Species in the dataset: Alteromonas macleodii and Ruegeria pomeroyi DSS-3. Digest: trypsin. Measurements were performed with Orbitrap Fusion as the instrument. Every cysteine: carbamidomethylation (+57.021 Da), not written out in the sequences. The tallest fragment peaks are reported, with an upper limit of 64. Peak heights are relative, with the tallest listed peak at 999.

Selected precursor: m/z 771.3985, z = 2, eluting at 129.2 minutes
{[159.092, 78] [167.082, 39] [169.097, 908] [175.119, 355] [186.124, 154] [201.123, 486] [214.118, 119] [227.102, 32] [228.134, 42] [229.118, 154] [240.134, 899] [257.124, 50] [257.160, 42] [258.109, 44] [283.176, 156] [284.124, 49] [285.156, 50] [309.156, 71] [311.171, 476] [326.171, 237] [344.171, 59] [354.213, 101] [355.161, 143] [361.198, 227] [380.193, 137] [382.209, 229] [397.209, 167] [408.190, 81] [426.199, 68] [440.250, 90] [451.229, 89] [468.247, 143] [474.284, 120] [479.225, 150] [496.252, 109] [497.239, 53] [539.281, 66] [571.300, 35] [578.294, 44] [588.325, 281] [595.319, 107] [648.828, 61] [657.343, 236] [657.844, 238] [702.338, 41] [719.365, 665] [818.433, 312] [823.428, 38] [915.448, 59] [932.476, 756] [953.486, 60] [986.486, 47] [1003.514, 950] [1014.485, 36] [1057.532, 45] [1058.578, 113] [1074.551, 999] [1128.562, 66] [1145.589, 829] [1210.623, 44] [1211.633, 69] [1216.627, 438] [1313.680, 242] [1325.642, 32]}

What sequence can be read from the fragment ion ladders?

The uncharged mass of the precursor at m/z 771.3985 (2+) is 1540.782 Da.

y ladder as read from the C-terminus, with water plus a proton (19.018) as the base:
y1 175.119: +156.101 = R
y2 361.198: +186.079 = W
y3 474.284: +113.086 = L/I
y4 588.325: +114.041 = N
y5 719.365: +131.040 = M
y6 818.433: +99.068 = V
y7 932.476: +114.043 = N
y8 1003.514: +71.038 = A
y9 1074.551: +71.037 = A
y10 1145.589: +71.038 = A
y11 1216.627: +71.038 = A
y12 1313.680: +97.053 = P
Whole peptide (MH+) minus the last y ion: 228.11 = a mass that would fit D + L/I, or E + V, or M + P

b series, reading in from the N-terminus, initial value a proton (1.007):
b2 229.118: +228.111 = a mass that would fit D + L/I, or E + V, or M + P
b3 326.171: +97.053 = P
b4 397.209: +71.038 = A
b5 468.247: +71.038 = A
b6 539.281: +71.034 = A
b ion 823.428: +284.147 = a mass that would fit F + H, or Q + R

So far the sequence reads <228.111>PAAAANVMNLWR, with masses in place of the unread parts. Read L as L or I.

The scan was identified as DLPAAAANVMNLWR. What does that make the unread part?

228.111: DL, 228.111 by calculation
Its calculated mass is 1540.782 Da, and the precursor gives 1540.782.

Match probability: 99%
Peak annotations: 159.092 imm. W | 169.097 int. PA | 175.119 y1 | 186.124 int. NV-28 | 201.123 a2 | 214.118 int. NV | 228.134 int. NL | 229.118 b2 | 240.134 int. PAA | 257.124 int. AAN | 285.156 int. ANV | 311.171 int. PAAA | 326.171 b3 | 344.171 y2-17 | 361.198 y2 | 382.209 int. PAAAA | 397.209 b4 | 440.250 a5 | 468.247 b5 | 474.284 y3 | 496.252 int. PAAAAN | 539.281 b6 | 571.300 y4-17 | 588.325 y4 | 648.828 y12-17^2+ | 657.343 y12^2+ | 657.844 y12^2+ M+1 | 702.338 y5-17 | 719.365 y5 | 818.433 y6 | 823.428 b9 | 915.448 y7-17 | 932.476 y7 | 986.486 y8-17 | 1003.514 y8 | 1057.532 y9-17 | 1074.551 y9 | 1128.562 y10-17 | 1145.589 y10 | 1216.627 y11 | 1313.680 y12